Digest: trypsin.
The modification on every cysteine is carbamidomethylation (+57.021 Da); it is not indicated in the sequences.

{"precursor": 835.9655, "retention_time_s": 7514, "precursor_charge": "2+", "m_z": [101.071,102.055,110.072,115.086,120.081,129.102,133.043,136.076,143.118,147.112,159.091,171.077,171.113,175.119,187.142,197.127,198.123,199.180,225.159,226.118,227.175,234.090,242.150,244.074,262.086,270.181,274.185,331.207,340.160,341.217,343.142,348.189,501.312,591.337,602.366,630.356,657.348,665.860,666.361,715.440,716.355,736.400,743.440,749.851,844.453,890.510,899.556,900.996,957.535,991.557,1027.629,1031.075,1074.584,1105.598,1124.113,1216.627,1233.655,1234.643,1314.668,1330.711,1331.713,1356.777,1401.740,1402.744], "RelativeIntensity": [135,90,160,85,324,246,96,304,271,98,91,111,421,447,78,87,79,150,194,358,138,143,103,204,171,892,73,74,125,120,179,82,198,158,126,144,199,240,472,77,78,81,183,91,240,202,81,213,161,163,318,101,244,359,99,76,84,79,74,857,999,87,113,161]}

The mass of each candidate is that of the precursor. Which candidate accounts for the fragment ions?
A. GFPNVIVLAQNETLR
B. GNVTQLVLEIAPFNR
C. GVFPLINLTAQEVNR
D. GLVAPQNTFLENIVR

Best fit: D
Count the b and y ions that match: 1 for A, 1 for B, 2 for C and 15 for D.

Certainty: 0.99
Annotated peaks:
m/z 1331.71: y11+i
m/z 270.18: b3
m/z 1330.71: y11
m/z 175.12: y1
m/z 171.11: b2
m/z 1105.60: y9
m/z 226.12: internal-PQ
m/z 120.08: Imm-F
m/z 143.12: a2
m/z 665.86: y11²⁺
m/z 890.51: y7
m/z 657.35: y11-NH3²⁺
m/z 501.31: y4
m/z 743.44: y6
m/z 991.56: y8
m/z 1402.74: y12+i
m/z 630.36: y5
m/z 101.07: Imm-Q
m/z 340.16: internal-PQN
m/z 341.22: b4
m/z 1401.74: y12
m/z 102.06: Imm-E
m/z 1233.66: y10
m/z 198.12: internal-PQ-CO
m/z 1216.63: y10-NH3
m/z 274.19: y2